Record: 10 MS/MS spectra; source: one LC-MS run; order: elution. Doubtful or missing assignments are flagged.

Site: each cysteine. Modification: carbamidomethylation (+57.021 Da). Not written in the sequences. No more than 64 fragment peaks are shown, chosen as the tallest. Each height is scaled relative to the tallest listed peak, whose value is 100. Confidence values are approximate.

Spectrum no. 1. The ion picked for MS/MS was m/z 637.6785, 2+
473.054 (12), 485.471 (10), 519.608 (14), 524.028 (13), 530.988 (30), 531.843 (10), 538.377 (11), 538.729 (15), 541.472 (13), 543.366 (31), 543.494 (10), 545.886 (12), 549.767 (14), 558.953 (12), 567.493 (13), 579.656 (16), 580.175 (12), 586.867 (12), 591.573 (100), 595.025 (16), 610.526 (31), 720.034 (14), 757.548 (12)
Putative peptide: not identified

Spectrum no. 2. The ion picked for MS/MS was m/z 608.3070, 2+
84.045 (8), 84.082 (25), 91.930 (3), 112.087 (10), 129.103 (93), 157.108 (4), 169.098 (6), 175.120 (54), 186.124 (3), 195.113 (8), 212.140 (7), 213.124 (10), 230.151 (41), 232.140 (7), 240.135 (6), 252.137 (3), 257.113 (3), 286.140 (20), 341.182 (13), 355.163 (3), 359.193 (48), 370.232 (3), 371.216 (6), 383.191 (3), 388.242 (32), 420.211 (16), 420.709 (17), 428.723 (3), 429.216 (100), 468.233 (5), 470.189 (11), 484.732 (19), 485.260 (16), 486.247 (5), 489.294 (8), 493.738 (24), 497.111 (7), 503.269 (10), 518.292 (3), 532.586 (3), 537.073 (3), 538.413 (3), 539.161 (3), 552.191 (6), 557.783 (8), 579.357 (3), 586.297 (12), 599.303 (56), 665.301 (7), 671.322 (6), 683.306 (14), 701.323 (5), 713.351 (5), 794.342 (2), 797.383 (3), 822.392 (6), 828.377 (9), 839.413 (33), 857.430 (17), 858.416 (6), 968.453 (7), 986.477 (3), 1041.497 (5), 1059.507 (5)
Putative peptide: no confident match

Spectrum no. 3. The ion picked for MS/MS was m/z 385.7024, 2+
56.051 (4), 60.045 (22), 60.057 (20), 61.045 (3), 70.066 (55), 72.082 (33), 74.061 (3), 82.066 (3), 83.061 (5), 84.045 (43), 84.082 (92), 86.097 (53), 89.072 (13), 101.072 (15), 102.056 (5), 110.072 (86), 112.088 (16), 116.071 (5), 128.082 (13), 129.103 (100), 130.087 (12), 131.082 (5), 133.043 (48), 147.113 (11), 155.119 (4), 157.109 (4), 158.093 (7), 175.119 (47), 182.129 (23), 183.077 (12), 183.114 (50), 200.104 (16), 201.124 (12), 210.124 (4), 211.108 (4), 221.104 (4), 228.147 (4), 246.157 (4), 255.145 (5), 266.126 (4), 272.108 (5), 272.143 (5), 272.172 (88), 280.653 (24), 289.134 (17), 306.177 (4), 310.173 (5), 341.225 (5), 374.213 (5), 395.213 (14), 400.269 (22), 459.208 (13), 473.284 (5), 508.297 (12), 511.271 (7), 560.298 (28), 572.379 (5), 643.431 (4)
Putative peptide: unidentified

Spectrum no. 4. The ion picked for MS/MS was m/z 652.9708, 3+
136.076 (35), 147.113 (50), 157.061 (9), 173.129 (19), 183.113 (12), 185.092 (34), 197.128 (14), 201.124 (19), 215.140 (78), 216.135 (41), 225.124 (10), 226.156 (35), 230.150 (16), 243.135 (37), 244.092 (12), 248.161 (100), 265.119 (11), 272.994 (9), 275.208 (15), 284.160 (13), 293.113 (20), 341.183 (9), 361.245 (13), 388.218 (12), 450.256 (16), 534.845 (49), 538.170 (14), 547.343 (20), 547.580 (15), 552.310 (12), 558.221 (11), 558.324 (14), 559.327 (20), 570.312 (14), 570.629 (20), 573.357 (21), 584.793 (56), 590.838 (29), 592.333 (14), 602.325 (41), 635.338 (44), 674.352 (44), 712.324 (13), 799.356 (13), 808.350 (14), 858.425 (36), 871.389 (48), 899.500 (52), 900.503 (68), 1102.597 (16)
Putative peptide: not identified

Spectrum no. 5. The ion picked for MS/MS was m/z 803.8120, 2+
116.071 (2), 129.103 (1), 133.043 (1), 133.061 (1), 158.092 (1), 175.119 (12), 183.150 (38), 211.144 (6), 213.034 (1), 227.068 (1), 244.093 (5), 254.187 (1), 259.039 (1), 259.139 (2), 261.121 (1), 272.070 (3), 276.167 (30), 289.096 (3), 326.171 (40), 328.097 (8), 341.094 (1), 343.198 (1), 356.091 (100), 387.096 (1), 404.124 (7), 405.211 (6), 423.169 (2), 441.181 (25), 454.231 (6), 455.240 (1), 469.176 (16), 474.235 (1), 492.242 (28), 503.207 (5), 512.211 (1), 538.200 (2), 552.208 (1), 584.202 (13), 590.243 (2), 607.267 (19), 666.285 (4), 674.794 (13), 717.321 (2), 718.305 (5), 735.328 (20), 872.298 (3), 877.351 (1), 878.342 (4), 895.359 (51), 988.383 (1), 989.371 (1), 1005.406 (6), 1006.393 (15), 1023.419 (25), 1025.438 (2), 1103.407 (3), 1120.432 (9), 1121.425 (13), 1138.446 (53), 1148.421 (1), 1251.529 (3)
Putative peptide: unassigned

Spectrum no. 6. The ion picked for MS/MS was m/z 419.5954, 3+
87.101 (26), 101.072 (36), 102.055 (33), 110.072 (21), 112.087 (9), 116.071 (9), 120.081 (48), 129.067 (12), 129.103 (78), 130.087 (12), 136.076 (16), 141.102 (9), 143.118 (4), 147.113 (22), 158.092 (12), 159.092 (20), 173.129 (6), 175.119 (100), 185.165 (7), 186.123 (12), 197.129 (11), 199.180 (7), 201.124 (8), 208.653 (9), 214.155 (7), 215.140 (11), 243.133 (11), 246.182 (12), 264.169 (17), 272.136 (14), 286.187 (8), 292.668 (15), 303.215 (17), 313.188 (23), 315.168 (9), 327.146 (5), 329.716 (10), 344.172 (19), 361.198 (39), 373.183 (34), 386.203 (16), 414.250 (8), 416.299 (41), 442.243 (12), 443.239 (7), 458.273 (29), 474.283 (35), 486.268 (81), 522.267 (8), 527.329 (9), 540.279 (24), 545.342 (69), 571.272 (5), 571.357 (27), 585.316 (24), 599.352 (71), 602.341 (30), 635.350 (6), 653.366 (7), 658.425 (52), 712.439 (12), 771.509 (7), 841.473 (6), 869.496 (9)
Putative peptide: none found

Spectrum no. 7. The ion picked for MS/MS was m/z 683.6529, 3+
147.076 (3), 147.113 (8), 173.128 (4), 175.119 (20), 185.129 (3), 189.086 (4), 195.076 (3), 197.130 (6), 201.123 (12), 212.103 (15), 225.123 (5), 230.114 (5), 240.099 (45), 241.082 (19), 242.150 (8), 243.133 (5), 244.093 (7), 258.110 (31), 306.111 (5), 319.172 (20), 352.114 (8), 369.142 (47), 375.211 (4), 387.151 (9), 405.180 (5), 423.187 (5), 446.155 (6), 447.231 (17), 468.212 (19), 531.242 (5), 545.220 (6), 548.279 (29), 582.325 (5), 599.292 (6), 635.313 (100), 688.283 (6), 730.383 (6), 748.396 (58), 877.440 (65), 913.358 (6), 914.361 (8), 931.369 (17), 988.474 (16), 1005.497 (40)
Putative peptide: unknown

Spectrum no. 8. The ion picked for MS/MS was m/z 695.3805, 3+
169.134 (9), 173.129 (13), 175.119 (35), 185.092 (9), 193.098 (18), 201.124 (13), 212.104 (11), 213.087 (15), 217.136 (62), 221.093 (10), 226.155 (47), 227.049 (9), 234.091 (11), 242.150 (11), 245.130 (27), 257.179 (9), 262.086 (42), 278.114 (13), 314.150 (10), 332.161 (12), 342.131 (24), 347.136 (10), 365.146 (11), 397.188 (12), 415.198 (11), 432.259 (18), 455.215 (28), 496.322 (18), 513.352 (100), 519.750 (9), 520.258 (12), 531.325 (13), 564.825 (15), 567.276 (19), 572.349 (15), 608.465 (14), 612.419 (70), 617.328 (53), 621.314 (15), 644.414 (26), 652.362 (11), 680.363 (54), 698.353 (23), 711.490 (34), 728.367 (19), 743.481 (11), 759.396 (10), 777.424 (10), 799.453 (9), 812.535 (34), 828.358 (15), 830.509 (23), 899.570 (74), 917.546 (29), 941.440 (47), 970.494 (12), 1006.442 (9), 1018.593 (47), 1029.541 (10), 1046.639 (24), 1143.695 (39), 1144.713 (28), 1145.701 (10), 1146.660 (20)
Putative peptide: unknown

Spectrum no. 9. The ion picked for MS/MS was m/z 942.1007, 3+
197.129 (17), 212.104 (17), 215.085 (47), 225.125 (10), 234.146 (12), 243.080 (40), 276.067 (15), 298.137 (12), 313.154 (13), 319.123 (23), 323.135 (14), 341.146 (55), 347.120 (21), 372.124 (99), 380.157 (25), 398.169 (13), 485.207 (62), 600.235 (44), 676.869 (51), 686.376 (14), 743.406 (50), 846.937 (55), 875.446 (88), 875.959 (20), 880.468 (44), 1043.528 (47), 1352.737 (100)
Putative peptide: none found

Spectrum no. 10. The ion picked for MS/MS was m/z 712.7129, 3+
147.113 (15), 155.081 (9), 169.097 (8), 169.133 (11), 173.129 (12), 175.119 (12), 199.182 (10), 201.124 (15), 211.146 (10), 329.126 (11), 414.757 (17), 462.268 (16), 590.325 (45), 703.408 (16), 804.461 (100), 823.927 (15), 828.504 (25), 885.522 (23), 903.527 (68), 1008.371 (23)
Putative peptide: unknown

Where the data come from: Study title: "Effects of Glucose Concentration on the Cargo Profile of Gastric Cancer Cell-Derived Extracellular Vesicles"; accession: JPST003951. The sample comes from Mus musculus. The study asks how glucose availability shapes the cargo of extracellular vesicles released by gastric cancer cells. GAN-KP mouse gastric cancer cells were cultured in normal glucose, high glucose or long-term high glucose (a model of chronic diabetes), and EVs from the conditioned media were profiled by proteomics and transcriptomics. Experimental condition: strain: GAN-KP gastric cancer cells; material: extracellular vesicles from conditioned medium. Protease for the digest: trypsin. Data were collected on Q Exactive.